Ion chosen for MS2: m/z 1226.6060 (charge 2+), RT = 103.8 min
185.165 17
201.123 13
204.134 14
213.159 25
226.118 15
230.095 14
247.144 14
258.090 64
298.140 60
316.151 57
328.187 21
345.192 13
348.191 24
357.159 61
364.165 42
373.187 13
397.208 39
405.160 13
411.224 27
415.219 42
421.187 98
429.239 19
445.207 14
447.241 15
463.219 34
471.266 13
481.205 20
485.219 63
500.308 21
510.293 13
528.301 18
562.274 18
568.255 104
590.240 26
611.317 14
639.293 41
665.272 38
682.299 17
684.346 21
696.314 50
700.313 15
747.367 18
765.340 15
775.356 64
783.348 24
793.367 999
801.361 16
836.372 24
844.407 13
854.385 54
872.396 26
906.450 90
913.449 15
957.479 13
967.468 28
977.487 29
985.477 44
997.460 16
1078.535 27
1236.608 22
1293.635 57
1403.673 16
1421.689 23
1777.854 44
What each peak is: y2 204.134, y3 364.165, y4 421.187, y5 568.255, y6 639.293, y7 696.314, y8 793.367, y9 906.450, y10 977.487, y11 1078.535, y13 1236.608, y14 1293.635, y15 1421.689, b2 213.159, b3 328.187, b4 415.219, b5 528.301, y15-H2O 1403.673, b4-H2O 397.208, b5-H2O 510.293, a2 185.165, a5 500.308, int. SL 201.123, int. PGA 226.118, int. PC[Carbamidomethyl]-CO 230.095, int. PC[Carbamidomethyl] 258.090, int. LDS-H2O 298.140, int. LDS 316.151, int. SLF 348.191, int. PC[Carbamidomethyl]V 357.159, int. PGAF 373.187, int. FPC[Carbamidomethyl] 405.160, int. DSLF 463.219, int. PC[Carbamidomethyl]VQ 485.219, int. PGAFGC[Carbamidomethyl] 590.240
ID: VLDSLFPC[Carbamidomethyl]VQGGTTAIPGAFGC[Carbamidomethyl]GK (very strong, 99%)
Mods: carbamidomethylation on C8 and carbamidomethylation on C22
Molecular formula: C108H170N28O33S2
Bonds covered: 17 of 23
Source protein: H(+)-transporting two-sector ATPase (g.32260, A0A1B6FJR4)
Location: 229-252
Observed mass: 2451.197 Da

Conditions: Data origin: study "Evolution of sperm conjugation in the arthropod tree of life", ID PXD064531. Sample conditions: organism: Cuerna striata; material: spermatostyles (pooled from several males); extract: SDS-PAGE gel slice, in-gel tryptic digest; fraction: gel slice 2. Peptides were generated by digestion with trypsin. Acquisition instrument: Orbitrap Fusion Lumos.